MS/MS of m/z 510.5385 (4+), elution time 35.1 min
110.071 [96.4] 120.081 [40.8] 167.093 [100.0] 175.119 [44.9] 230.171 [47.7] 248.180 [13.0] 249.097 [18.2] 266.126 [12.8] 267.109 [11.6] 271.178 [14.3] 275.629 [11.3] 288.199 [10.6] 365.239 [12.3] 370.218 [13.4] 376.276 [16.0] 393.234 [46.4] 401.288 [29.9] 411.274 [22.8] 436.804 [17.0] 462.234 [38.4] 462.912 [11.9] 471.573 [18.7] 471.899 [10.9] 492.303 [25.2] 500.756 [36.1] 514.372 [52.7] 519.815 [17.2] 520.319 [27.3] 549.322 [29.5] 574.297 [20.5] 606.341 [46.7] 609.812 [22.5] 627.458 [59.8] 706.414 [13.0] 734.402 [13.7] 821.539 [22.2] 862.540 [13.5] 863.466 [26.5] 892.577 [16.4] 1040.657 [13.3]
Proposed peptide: (+229.16)-YVGGQEHFAH(+57.02)LLILR
Certainty: 0.90
PTMs: a TMT 6/10/11-plex tag on the N-terminus and carbamidomethylation on H10; Elemental formula: C92[13C]4H148N25[15N]O23; Precursor error: -3.2 ppm; Explained intensity: 73%; Cleavages seen: 13 of 14; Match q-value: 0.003; Protein's organism: Homo sapiens; Measured neutral mass: 2038.125 Da; Residues whose order the peaks leave open: E6-H7
Fragment assignments:
ion	m/z
y1	175.119
y2	288.199
y3	401.288
y4	514.372
y5	627.458
y6	821.539
y6++	411.274
y7	892.577
y8++	520.319
b1	393.234
b2	492.303
b3	549.322
b4	606.341
b5	734.402
b7++	500.756
b8++	574.297
b9++	609.812
b10+++	471.573
y2-NH3	271.178
a1	365.239
a5	706.414
int EH-H2O	249.097
int AH(+57.02)	266.126
int EH	267.109
H immonium	110.071
F immonium	120.081
cleaved tag	230.171

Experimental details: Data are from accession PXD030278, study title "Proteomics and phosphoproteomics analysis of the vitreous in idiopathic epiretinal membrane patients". Source organism: Homo sapiens. Experimental condition: material: vitreous humor. The protease used was trypsin. Fragmentation: HCD; instrument: Orbitrap Exploris 480.